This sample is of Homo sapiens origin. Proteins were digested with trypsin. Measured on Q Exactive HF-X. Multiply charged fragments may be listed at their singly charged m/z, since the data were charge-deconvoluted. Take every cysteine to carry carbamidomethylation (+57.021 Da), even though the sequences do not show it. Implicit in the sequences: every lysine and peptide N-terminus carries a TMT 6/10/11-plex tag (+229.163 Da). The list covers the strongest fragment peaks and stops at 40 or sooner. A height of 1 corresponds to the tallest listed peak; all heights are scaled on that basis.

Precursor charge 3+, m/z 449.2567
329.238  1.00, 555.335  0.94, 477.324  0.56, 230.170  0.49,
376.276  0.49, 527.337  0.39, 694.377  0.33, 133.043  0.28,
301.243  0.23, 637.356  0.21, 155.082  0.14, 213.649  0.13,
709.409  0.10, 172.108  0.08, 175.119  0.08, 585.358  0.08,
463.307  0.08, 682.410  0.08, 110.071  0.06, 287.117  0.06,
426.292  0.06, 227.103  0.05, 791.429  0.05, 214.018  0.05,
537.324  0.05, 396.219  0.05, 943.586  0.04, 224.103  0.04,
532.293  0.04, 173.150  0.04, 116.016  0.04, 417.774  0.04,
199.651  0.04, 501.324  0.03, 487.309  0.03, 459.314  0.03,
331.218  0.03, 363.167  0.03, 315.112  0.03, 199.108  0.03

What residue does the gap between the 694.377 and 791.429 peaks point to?
The match is proline (P): gap 97.052, residue mass 97.053.

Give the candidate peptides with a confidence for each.
VPEPGCTK
ID confidence: 0.99

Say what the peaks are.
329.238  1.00 b1, 555.335  0.94 b3, 477.324  0.56 y2, 230.170  0.49 whole tag,
376.276  0.49 y1, 527.337  0.39 a3, 694.377  0.33 y4, 133.043  0.28 immonium C(cam),
301.243  0.23 a1, 637.356  0.21 y3, 155.082  0.14 PG internal, 213.649  0.13 none,
709.409  0.10 b5, 172.108  0.08 none, 175.119  0.08 none, 585.358  0.08 none,
463.307  0.08 none, 682.410  0.08 none, 110.071  0.06 none, 287.117  0.06 none,
426.292  0.06 b2, 227.103  0.05 PE internal, 791.429  0.05 y5, 214.018  0.05 none,
537.324  0.05 b3-H2O, 396.219  0.05 y5^2, 943.586  0.04 none, 224.103  0.04 none,
532.293  0.04 none, 173.150  0.04 none, 116.016  0.04 none, 417.774  0.04 none,
199.651  0.04 none, 501.324  0.03 none, 487.309  0.03 none, 459.314  0.03 y2-H2O,
331.218  0.03 none, 363.167  0.03 none, 315.112  0.03 PGC internal, 199.108  0.03 PE-CO internal

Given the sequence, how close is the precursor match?
The theoretical m/z is 449.2565, which gives an error of +0.4 ppm.